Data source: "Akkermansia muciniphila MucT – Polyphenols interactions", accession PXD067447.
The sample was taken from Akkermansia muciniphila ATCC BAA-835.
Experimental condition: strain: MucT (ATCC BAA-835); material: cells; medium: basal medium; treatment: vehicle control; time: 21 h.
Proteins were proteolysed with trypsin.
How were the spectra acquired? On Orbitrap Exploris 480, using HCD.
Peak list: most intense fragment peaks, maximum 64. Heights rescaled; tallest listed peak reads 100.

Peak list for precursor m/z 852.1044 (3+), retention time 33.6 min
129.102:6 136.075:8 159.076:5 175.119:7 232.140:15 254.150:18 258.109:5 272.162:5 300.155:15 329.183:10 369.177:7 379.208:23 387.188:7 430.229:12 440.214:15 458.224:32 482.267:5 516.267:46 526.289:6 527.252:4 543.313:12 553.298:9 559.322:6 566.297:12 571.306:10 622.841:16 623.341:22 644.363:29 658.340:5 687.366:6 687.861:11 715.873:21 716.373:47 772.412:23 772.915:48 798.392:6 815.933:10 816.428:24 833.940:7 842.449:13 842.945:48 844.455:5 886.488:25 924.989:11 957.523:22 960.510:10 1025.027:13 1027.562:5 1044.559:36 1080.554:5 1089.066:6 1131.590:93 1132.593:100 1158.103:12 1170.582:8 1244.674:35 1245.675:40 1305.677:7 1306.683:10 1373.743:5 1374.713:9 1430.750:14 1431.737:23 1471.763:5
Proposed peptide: LTYQEAFAMLKGNDKGEVPSTVR [0.90]
Modifications: none | Calculated monoisotopic mass: 2553.2897 Da | Share of listed intensity explained: 13% | Bonds covered: 9 of 22 | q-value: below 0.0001 | Protein's organism: Akkermansia muciniphila | Measured neutral mass: 2553.291 Da
Peak identities: 136.075 imm Y; 175.119 y1; 559.322 y5; 815.933 y15++; 842.449 y16-H2O++; 842.945 y16-NH3++; 844.455 y8; 924.989 y17++; 960.510 y18++; 1025.027 y19++; 1080.554 y20-NH3++; 1089.066 y20++; 1170.582 y21++
Likely interfering peptide: ASLGEISSALEKHFGR (2+, m/z 851.45): 159.076 b2; 232.140 y2; 272.162 b3; 329.183 b4; 379.208 y3; 458.224 b5; 516.267 y4; 644.363 y5; 658.340 b7; 886.488 y7; 1044.559 y9; 1131.590 y10; 1244.674 y11; 1430.750 y13